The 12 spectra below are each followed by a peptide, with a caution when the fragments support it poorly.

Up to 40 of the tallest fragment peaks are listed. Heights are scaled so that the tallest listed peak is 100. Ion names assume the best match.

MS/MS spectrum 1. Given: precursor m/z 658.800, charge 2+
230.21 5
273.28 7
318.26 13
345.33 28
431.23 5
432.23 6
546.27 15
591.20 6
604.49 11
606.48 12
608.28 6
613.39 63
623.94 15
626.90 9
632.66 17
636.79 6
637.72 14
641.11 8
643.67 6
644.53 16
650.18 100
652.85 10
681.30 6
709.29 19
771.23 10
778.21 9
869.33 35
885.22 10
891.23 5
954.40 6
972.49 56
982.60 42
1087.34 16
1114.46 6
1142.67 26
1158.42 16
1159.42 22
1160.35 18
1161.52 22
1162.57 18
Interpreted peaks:
- y2-NH3, 318.26
- b1, 345.33
- y3-NH3, 431.23
- b2, 432.23
- b3, 546.27
- y4-NH3, 591.20
- y4, 608.28
- prec-H2O++, 650.18
- a4, 681.30
- b4, 709.29
- y5, 771.23
- b5, 869.33
- y6, 885.22
- y7, 972.49
- b6, 982.60
- a7, 1114.46
- b7, 1142.67
Peptide: [TMT6plex]-DSNYC[Carbamidomethyl]LC[Carbamidomethyl]R (99%)

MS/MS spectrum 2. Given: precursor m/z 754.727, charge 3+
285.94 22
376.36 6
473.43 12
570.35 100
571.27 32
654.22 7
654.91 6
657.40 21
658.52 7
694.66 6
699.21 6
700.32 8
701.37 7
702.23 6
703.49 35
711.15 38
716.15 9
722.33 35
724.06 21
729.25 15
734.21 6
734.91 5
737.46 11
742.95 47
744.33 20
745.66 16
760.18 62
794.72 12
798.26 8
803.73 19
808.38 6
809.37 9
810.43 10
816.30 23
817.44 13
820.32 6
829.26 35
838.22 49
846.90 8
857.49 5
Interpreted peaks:
- y3++, 285.94
- y1, 376.36
- y2, 473.43
- y3, 570.35
- y3 isotope, 571.27
- y4, 657.40
- y4 isotope, 658.52
- b11++, 703.49
- prec-H3PO4+++, 722.33
- y11++, 724.06
- b5, 729.25
- y5, 744.33
- b12++, 760.18
- b13++, 803.73
- b6, 816.30
- b6 isotope, 817.44
- b14++ or b15-H3PO4++, 846.90
- y6, 857.49
Peptide: [TMT6plex]-SPSDLSPES[Phospho]PVLSSPPK[TMT6plex] (85%); alternatively [TMT6plex]-SPSDLS[Phospho]PESPVLSSPPK[TMT6plex] (10%)
The peaks do not settle the modification site.

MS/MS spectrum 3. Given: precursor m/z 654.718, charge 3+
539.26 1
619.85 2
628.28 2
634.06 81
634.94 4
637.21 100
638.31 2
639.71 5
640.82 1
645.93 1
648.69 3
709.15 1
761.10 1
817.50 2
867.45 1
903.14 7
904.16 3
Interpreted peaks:
- y3, 637.21
- y3 isotope, 638.31
Peptide: [TMT6plex]-VFPRPLWTVC[Carbamidomethyl]TK[TMT6plex] (60%); alternatively none of these (40%)

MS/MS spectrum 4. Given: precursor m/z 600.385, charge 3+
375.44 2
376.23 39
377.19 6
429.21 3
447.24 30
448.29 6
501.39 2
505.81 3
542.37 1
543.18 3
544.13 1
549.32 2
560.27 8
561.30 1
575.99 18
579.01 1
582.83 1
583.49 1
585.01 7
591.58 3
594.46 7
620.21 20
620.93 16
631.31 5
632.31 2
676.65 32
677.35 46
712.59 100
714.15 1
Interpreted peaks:
- y1, 376.23
- y1 isotope, 377.19
- y2-H2O, 429.21
- y2, 447.24
- y2 isotope, 448.29
- b8++, 505.81
- b9++, 549.32
- y3, 560.27
- y3 isotope, 561.30
- b10-H2O++, 575.99
- b10++, 585.01
- prec-H2O+++, 594.46
- b11++, 620.21
- y4, 631.31
- y4 isotope, 632.31
- b12++, 677.35
- b13++, 712.59
Peptide: [TMT6plex]-LLAALEVASAALAK[TMT6plex] (90%)

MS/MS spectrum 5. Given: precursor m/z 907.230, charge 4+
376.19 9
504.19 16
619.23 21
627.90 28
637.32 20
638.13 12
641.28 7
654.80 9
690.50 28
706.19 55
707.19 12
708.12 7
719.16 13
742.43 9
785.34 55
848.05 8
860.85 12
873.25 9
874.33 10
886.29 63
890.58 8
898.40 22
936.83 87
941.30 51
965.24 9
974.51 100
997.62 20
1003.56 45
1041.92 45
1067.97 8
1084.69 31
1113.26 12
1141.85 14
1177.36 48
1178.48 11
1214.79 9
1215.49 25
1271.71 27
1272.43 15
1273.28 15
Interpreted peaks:
- y1, 376.19
- y2, 504.19
- y3, 619.23
- b12+++, 627.90
- y9++, 637.32
- b9++, 641.28
- y4, 706.19
- y4 isotope, 707.19
- b16+++, 785.34
- y13++, 873.25
- b19+++, 898.40
- b20+++, 936.83
- b12++, 941.30
- b21+++, 974.51
- b16++, 1177.36
Peptide: [TMT6plex]-WINAGHEEDELK[TMT6plex]PFVEPELDISDQK[TMT6plex] (90%)

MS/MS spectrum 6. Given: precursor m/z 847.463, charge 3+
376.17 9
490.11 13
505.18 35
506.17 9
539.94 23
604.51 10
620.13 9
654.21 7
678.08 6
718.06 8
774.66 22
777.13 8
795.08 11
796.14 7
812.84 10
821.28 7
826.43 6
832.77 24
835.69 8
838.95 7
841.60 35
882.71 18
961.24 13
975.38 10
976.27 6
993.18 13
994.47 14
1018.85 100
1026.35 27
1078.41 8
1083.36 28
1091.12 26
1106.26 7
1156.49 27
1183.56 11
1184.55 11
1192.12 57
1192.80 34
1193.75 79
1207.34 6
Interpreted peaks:
- y1, 376.17
- b2, 490.11
- y2, 505.18
- y2 isotope, 506.17
- y5++, 539.94
- y6++, 604.51
- y3, 620.13
- b4, 678.08
- y8++, 718.06
- y9++, 774.66
- b5, 777.13
- y10++, 838.95
- prec-H2O+++, 841.60
- y11++, 882.71
- b13++, 961.24
- y13++ or b7-H2O, 975.38
- b7, 993.18
- b14++, 1018.85
- y14++, 1026.35
- y5, 1078.41
- b15++, 1083.36
- b8, 1106.26
- y6, 1207.34
Peptide: [TMT6plex]-METSVSEIQVETK[TMT6plex]DEK[TMT6plex] (99%)

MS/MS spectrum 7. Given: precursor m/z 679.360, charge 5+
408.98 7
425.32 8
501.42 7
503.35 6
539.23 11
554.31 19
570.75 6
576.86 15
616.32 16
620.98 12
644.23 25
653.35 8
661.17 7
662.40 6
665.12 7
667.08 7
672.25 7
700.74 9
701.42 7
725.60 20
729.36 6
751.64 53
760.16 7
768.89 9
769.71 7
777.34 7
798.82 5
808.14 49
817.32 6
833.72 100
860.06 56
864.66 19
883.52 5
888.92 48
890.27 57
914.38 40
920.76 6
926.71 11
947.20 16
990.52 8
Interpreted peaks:
- y3, 425.32
- b2, 503.35
- y13+++, 539.23
- y4, 554.31
- y14+++, 576.86
- b3, 616.32
- y10++, 620.98
- y5, 653.35
- y11++, 700.74
- b11++, 725.60
- b4, 729.36
- y12++, 751.64
- b12++, 768.89
- y13++, 808.14
- b13++, 833.72
- b21+++, 860.06
- y14++, 864.66
- y23+++, 888.92
- b14++, 890.27
- b22+++, 914.38
- y24+++, 926.71
Peptide: [TMT6plex]-C[Carbamidomethyl]LILPARPALDSELLTC[Carbamidomethyl]HSAEYVEHLR (99%)

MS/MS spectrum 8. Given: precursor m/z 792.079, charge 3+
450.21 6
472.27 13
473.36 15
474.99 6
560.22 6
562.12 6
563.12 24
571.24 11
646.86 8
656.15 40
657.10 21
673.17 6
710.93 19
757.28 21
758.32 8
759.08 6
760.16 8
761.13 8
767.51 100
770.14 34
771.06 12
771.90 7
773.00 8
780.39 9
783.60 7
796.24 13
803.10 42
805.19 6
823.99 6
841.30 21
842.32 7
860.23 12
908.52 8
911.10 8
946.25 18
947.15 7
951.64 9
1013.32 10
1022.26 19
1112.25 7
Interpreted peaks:
- y4, 472.27
- b11++, 646.86
- y6, 656.15
- y6 isotope, 657.10
- b12++, 710.93
- b6, 760.16
- b13++, 767.51
- y7, 770.14
- y7 isotope, 771.06
- b14++, 803.10
- y8, 841.30
- y8 isotope, 842.32
- b15++, 860.23
- b16++ or y17++, 908.52
- b8, 946.25
- b8 isotope, 947.15
- b17++, 951.64
Peptide: [TMT6plex]-AGISTTSVC[Carbamidomethyl]EGQIANPSPISR (90%)

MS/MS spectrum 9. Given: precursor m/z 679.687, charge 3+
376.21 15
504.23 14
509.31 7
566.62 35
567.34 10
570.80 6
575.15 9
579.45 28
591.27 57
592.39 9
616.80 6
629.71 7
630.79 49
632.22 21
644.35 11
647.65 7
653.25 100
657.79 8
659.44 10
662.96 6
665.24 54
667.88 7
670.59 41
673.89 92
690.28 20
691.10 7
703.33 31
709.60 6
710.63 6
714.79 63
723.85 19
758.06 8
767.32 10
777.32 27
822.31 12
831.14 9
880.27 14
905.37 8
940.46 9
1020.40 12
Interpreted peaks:
- y1, 376.21
- y2, 504.23
- b7++, 509.31
- b8++, 566.62
- y8++, 579.45
- y3, 591.27
- y3 isotope, 592.39
- y9++, 629.71
- b9++, 630.79
- b4, 632.22
- b10-H2O++, 665.24
- prec-H2O+++, 673.89
- y4, 690.28
- y4 isotope, 691.10
- y10++, 703.33
- b11-H2O++, 714.79
- b11++, 723.85
- b12++, 767.32
- y5, 777.32
- b13-H2O++, 822.31
- b13++, 831.14
- b6, 880.27
- y6, 905.37
- y7, 1020.40
Peptide: [TMT6plex]-MVGDFTHDQSVSQK[TMT6plex] (99%)

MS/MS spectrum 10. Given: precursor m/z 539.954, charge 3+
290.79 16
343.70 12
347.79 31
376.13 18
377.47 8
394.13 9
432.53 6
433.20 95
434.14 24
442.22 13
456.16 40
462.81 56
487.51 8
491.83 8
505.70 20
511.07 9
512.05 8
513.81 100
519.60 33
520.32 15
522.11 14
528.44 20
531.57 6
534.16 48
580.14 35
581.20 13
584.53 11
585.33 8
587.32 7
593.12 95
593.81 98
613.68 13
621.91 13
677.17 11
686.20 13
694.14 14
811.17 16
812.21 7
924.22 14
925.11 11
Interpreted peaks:
- y3++, 290.79
- y4++, 347.79
- y1, 376.13
- b4++, 377.47
- y6++, 432.53
- y2, 433.20
- y2 isotope, 434.14
- b6++, 462.81
- b7++, 519.60
- prec-H2O+++, 534.16
- y3, 580.14
- y3 isotope, 581.20
- b8++, 593.12
- y9++, 613.68
- b9++, 621.91
- y4-NH3, 677.17
- y4, 694.14
- b5, 811.17
- b5 isotope, 812.21
- b6, 924.22
Peptide: [TMT6plex]-YNC[Carbamidomethyl]SGLNFGK[TMT6plex] (99%)

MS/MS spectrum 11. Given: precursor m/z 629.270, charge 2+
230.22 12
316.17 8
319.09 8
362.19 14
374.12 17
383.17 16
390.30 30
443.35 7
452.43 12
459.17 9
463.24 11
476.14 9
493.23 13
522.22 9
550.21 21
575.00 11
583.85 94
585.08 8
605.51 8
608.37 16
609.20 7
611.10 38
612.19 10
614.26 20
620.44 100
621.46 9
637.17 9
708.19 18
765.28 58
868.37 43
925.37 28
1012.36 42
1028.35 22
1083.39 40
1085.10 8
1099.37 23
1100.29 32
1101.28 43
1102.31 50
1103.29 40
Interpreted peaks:
- y3-NH3, 316.17
- a1, 362.19
- b1, 390.30
- y4-NH3, 476.14
- y4, 493.23
- a2, 522.22
- b2, 550.21
- prec-H2O++, 620.44
- b3, 637.17
- y6, 708.19
- b4, 765.28
- y7, 868.37
- b5, 925.37
- b6, 1012.36
- b7, 1083.39
Peptide: [TMT6plex]-C[Carbamidomethyl]C[Carbamidomethyl]SQC[Carbamidomethyl]SAR (99%)

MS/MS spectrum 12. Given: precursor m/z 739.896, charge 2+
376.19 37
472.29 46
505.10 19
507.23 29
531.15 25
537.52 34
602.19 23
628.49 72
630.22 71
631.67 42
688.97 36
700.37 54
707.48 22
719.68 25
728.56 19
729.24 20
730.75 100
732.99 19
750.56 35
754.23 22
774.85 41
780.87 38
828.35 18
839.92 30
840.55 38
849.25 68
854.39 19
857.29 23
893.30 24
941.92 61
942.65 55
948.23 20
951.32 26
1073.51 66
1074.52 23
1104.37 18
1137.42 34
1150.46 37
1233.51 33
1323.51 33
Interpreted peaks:
- a3, 602.19
- b3, 630.22
- b4, 729.24
- prec-H2O++, 730.75
- b5, 828.35
- y7, 849.25
- b7, 1104.37
- y9, 1150.46
- b8, 1233.51
Peptide: [TMT6plex]-VWDVVFEEAR (99%)

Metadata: The specimen is from Mus musculus. Digestion: trypsin. MS2 fragmentation method: CID. Fragments were measured at unit resolution, so match them within 0.5 m/z.